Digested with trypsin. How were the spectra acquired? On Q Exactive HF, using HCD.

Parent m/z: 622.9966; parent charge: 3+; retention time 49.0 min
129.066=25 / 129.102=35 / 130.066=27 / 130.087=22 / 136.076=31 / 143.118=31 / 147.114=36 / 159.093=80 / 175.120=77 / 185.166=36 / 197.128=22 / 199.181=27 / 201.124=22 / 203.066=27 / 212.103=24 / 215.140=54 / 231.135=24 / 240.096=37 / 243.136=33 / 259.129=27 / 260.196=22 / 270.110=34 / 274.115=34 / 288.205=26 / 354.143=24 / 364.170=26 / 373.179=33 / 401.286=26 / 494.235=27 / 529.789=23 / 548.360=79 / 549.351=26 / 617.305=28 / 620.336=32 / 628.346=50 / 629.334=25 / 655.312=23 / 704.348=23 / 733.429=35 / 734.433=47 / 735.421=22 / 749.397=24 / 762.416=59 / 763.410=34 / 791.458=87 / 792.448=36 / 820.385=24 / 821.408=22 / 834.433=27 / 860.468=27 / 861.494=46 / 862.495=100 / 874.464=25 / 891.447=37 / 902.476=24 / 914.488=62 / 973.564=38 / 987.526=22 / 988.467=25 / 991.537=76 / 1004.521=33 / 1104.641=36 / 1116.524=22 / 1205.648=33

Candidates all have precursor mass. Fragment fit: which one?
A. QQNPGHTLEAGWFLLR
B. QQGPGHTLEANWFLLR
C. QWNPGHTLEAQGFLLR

Select A (QQNPGHTLEAGWFLLR). The counts of b and y ions that match are 10 for A, 5 for B and 5 for C.

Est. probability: 99%
What each peak is:
- 175.12: y1
- 288.21: y2
- 401.29: y3
- 548.36: y4
- 734.43: y5
- 791.46: y6
- 862.50: y7
- 991.54: y8
- 1104.64: y9
- 1205.65: y10
- 240.10: b2-NH3
- 354.14: b3-NH3
- 373.18: b7-H2O^2
- 988.47: b9-NH3
- 494.24: b9-H2O^2
- 1116.52: b11-NH3
- 617.31: p-NH3^3
- 159.09: immonium W